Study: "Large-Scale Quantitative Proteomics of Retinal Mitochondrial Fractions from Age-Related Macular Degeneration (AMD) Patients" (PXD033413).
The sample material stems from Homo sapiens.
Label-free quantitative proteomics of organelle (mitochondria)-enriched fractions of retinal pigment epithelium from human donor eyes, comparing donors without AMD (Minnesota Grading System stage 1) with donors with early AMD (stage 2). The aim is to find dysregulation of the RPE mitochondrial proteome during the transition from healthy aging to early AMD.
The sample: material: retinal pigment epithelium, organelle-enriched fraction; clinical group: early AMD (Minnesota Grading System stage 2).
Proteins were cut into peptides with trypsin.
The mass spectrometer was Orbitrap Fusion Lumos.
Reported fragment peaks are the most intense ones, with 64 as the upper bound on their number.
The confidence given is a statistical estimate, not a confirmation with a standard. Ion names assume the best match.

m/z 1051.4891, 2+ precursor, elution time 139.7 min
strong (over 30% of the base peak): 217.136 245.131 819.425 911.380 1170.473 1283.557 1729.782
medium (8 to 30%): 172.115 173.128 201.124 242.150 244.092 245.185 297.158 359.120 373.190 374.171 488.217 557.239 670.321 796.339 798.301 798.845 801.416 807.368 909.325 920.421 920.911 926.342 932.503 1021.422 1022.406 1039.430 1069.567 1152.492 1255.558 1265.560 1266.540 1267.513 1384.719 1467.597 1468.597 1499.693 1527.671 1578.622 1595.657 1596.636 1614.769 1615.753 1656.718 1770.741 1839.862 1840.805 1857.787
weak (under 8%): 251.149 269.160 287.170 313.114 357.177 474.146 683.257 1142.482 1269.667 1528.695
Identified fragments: 245.185 = y2, 819.425 = y8, 932.503 = y9, 1069.567 = y10, 1269.667 = y12, 1384.719 = y13, 1614.769 = y15, 1729.782 = y16, 245.131 = b2, 373.190 = b3, 488.217 = b4, 1170.473 = b10, 1283.557 = b11, 1527.671 = b13, 1656.718 = b14, 1770.741 = b16, 1857.787 = b17, 801.416 = y8-H2O, 1839.862 = y17-H2O, 920.421 = y17-H2O++, 920.911 = y17-NH3++, 1265.560 = b11-H2O, 1266.540 = b11-NH3, 217.136 = a2, 1142.482 = a10, 1255.558 = a11, 173.128 = int TV-CO, 201.124 = int TV, 242.150 = int LQ, 244.092 = int QD, 251.149 = int HL, 357.177 = int LQD, 359.120 = int QDD, 374.171 = int PFE, 474.146 = int QDDD
Candidate: MLQDDDDTVHLPFEGGSLL - almost certain
Mods: none
Elemental formula: C91H140N22O33S
Theoretical neutral mass: 2100.9674 Da
Mass error: -1.8 ppm
Intensity explained: 64%
Protein match: Sodium bicarbonate cotransporter 3 (SLC4A7, Q9Y6M7)
Protein positions: 1160-1178
Taxon: Homo sapiens
Peptide ends: one end was not made by the enzyme